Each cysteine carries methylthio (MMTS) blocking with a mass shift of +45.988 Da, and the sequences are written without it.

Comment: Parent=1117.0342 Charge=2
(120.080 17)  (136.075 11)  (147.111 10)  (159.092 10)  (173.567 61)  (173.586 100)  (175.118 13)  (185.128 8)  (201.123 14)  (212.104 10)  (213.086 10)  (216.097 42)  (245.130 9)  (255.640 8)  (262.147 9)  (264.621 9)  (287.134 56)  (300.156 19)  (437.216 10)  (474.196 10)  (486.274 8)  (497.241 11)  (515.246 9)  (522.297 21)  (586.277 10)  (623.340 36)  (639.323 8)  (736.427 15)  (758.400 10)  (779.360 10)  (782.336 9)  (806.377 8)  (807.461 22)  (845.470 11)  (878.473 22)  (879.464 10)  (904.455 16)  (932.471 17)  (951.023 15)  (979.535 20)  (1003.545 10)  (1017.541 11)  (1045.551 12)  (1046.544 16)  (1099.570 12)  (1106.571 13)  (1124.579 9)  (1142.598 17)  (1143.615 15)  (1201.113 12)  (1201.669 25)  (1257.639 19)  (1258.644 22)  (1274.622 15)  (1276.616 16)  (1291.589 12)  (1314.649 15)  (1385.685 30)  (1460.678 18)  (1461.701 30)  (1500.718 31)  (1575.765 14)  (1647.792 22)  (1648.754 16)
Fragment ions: [(147.111, "y1 +K"), (522.297, "y4 +FLD"), (623.340, "y5 +T"), (736.427, "y6 +I"), (807.461, "y7 +A"), (979.535, "y9 +TA"), (1142.598, "y10 +Y"), (1257.639, "y11 +D"), (1385.685, "y13 +GA"), (1500.718, "y14 +D"), (1647.792, "y15 +F"), (216.097, "b2 +SQ"), (287.134, "b3 +A"), (515.246, "b5 +LD"), (586.277, "b6 +A"), (1124.579, "y10-H2O"), (497.241, "b5-H2O"), (300.156, "ALD internal"), (120.080, "imm(F)"), (136.075, "imm(Y)"), (1258.644, "y11 M+1")]
Shortlist: {"SQALDAFDGADYTAAITFLDK": "99%"}
Precursor error: -2.1 ppm; Intensity explained: 39%; Protein: DnaJ homolog subfamily C member 3 (Dnajc3, Q91YW3); Observed mass: 2232.054 Da; Residues whose order the peaks leave open: S1-Q2, L4-D5, G9-A10, T13-A14, F18-D20

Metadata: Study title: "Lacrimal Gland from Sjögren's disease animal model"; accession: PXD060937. Organism of origin: Mus musculus. Experimental condition: material: lacrimal gland; strain: BALB/c; health: healthy control; time: 38 weeks of age; extract: urea lysate, S-Trap tryptic digest. Cleavage enzyme: trypsin. Instrument: Orbitrap Fusion ETD; fragmentation: HCD.